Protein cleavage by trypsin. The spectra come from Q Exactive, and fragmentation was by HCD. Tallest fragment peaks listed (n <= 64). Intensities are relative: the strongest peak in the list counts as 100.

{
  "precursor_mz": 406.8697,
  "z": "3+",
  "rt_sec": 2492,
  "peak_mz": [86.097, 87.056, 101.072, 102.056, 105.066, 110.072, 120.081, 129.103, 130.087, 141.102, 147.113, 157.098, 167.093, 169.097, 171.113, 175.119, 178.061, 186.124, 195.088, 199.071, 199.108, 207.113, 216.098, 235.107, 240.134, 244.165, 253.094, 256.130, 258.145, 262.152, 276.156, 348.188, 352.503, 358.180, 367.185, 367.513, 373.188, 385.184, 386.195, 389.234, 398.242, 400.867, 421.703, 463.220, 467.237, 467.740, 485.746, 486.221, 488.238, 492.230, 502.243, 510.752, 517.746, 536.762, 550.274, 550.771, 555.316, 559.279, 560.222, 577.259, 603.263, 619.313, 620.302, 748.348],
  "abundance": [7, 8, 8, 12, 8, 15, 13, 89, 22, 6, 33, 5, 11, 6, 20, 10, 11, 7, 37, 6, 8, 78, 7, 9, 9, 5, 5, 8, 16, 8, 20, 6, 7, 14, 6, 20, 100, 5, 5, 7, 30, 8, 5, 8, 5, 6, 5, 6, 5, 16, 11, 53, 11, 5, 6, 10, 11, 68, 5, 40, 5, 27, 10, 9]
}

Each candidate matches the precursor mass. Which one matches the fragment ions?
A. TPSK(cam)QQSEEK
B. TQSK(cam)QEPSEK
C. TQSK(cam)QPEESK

Option A. Tally of matched b and y ions: 8 for A, 3 for B and 3 for C.

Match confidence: 90%
Fragment matches: 147.113 is y1+; 276.156 is y2+; 492.230 is y4+; 748.348 is y6+; 467.237 is y7++; 510.752 is y8++; 559.279 is y9++; 373.188 is y9+++; 199.108 is b2+; 129.103 is y1-H2O+; 130.087 is y1-NH3+; 603.263 is y5-NH3+; 502.243 is y8-NH3++; 550.274 is y9-H2O++; 463.220 is b8-H2O++; 171.113 is a2+; 258.145 is a3+; 400.867 is prec-H2O+++; 101.072 is Imm-Q; 102.056 is Imm-E